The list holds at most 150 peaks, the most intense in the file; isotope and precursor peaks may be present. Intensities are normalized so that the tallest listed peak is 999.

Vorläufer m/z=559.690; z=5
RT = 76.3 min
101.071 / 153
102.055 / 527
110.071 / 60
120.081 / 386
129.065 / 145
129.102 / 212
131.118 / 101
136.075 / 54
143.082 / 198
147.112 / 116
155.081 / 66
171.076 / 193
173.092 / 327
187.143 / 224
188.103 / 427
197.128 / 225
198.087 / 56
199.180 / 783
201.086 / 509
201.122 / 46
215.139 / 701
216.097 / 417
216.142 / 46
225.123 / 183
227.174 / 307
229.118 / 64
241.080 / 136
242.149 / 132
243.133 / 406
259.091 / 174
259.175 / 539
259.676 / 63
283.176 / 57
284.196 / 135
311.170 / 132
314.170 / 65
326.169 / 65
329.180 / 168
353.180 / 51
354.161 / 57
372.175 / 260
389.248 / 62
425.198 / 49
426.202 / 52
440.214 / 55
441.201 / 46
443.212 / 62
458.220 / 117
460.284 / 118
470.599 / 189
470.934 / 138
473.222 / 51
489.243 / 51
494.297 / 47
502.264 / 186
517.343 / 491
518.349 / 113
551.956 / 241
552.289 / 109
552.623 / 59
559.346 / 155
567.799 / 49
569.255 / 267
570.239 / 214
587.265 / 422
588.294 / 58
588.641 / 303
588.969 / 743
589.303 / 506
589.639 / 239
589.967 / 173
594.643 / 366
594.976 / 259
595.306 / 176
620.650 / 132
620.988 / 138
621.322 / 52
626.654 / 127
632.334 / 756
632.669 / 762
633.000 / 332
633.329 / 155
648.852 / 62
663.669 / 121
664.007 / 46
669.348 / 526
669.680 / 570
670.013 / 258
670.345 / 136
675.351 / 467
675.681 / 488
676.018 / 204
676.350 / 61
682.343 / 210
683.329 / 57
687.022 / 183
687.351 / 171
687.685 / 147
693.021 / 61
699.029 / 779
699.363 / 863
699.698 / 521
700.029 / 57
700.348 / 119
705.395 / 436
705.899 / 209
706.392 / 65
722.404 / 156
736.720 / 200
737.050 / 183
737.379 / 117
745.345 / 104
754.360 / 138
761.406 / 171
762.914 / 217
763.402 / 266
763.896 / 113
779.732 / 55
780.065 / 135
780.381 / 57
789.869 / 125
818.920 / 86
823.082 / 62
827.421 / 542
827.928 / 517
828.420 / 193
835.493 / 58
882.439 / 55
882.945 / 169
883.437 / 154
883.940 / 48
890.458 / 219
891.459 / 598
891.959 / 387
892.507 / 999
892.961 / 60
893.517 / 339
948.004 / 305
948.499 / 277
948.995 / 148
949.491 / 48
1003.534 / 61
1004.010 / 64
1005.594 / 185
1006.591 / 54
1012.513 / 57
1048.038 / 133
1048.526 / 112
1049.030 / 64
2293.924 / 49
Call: NTLEEIAELQEDIRHLEEDLRTK (firm, 99%)
Calculated mass: 2793.4145 Da
Matched intensity: 66%
Bond coverage: 17 of 22
Protein: Tektin-2 (TEKT2, Q9UIF3)
Residues: 285-307
Organism: Homo sapiens
Neutral mass: 2793.414 Da
Residues whose order the peaks leave open: N1-T2, R14-H15, E18-D19, L20-T22
Interpreted peaks: [(101.071, "imm Q"), (102.055, "imm E"), (110.071, "imm H"), (129.102, "y1-H2O"), (147.112, "y1"), (173.092, "int. AE-CO"), (187.143, "int. TL-CO"), (188.103, "a2"), (197.128, "int. TL-H2O"), (198.087, "b2-H2O"), (201.086, "int. AE"), (201.122, "int. DI-CO"), (215.139, "int. TL"), (216.097, "b2"), (216.142, "int. TL isotope"), (225.123, "int. LE-H2O"), (229.118, "int. DI"), (241.080, "int. EE-H2O"), (242.149, "int. LQ"), (243.133, "int. LE"), (259.091, "int. EE"), (259.175, "y4++"), (259.676, "y4++ isotope"), (311.170, "b3-H2O"), (314.170, "int. EIA"), (329.180, "b3"), (372.175, "int. LEE"), (440.214, "b4-H2O"), (441.201, "b4-NH3"), (443.212, "int. EEIA"), (458.220, "b4"), (470.599, "y11+++"), (470.934, "y11+++ isotope"), (473.222, "int. TLEE"), (502.264, "y8++"), (517.343, "y4"), (518.349, "y4 isotope"), (551.956, "y13+++"), (552.289, "y13+++ isotope"), (552.623, "y13+++ 2nd isotope"), (569.255, "b5-H2O"), (570.239, "b5-NH3"), (587.265, "b5"), (594.643, "y14+++"), (594.976, "y14+++ isotope"), (595.306, "y14+++ 2nd isotope"), (632.334, "y15+++"), (632.669, "y15+++ isotope"), (633.000, "y15+++ 2nd isotope"), (633.329, "y15+++ 3rd isotope"), (648.852, "y10++"), (675.351, "y16+++"), (675.681, "y16+++ isotope"), (676.018, "y16+++ 2nd isotope"), (676.350, "y16+++ 3rd isotope"), (682.343, "b6-H2O"), (683.329, "b6-NH3"), (699.029, "y17+++"), (699.363, "y17+++ isotope"), (699.698, "y17+++ 2nd isotope"), (700.029, "y17+++ 3rd isotope"), (700.348, "b6"), (705.395, "y11++"), (705.899, "y11++ isotope"), (736.720, "y18+++"), (737.050, "y18+++ isotope"), (737.379, "y18+++ 2nd isotope"), (754.360, "b7-NH3"), (761.406, "y6"), (762.914, "y12++"), (779.732, "y19+++"), (780.065, "y19+++ isotope"), (818.920, "b14-H2O++"), (827.421, "y13++"), (827.928, "y13++ isotope"), (882.439, "y14-H2O++"), (882.945, "y14-NH3++"), (890.458, "y7"), (891.459, "y14++"), (891.959, "y14++ isotope"), (948.004, "y15++"), (948.499, "y15++ isotope"), (948.995, "y15++ 2nd isotope"), (949.491, "y15++ 3rd isotope"), (1003.534, "y8"), (1004.010, "y16-NH3++"), (1012.513, "y16++"), (1048.038, "y17++")]

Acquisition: The sample comes from Homo sapiens. Sample details: material: ejaculated spermatozoa. Digestion of the proteins employed trypsin. Fragmentation by HCD.